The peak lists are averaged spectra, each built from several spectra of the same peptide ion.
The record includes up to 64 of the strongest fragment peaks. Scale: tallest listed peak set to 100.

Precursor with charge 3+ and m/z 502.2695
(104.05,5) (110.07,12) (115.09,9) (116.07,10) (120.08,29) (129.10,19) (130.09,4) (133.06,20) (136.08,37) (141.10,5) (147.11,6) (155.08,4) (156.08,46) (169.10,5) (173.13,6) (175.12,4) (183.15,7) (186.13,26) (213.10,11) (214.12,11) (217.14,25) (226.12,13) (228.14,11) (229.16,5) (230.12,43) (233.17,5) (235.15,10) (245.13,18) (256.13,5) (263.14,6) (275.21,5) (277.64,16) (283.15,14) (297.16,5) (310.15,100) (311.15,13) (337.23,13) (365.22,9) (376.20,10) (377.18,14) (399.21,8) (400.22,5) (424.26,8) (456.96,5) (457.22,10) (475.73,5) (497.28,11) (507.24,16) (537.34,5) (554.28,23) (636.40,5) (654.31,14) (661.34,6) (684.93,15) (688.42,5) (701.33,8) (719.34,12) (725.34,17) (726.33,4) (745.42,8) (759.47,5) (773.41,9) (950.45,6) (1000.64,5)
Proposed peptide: LNLTIPQAFMSNR [0.99]
Modifications: none | Chemical formula: C66H109N19O19S | Monoisotopic mass: 1503.7868 Da | Intensity explained: 16% | Species: Escherichia coli | Order not fixed by the main ion series: L1-N2, L3-I5, P6-Q7, S11-N12
Peak assignments:
175.12,y1 +R
376.20,y3 +SN
507.24,y4 +M
654.31,y5 +F
725.34,y6 +A
950.45,y8 +PQ
475.73,y8^2
228.14,b2 +LN
424.26,b4-18
537.34,b5-18
104.05,M immonium
120.08,F immonium

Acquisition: The biological material was derived from Escherichia coli. For these spectra the fragmentation method was HCD.